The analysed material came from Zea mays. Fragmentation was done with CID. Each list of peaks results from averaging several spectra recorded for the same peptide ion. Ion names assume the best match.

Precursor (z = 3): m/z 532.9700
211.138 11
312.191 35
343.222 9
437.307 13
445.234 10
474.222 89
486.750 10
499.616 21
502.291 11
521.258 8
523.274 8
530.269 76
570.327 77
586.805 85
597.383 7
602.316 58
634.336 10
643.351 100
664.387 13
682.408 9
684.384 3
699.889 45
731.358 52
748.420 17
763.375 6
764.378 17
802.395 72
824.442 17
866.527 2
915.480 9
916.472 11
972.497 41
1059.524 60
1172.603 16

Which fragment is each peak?
y4 (474.222), y5 +K (602.316), y6 +E (731.358), y7 +A (802.395), y8 +L (915.480), y9 +G (972.497), y9^2 (486.750), y10 +S (1059.524), y10^2 (530.269), y11 +I (1172.603), y11^2 (586.805), y12^2 +I (643.351), y13^2 +L (699.889), y14^2 +P (748.420), b3 +TPL (312.191), b7 (682.408), b9 +LA (866.527), y10-H2O^2 (521.258), y12-H2O^2 (634.336), b7-H2O (664.387), int PL (211.138), int PLII (437.307)

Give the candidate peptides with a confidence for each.
1. TPLIISGLAEKPSDR [very high]

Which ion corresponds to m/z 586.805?
The m/z 586.805 peak is y11^2, meaning the last 11 residues (ISGLAEKPSDR), charge 2+.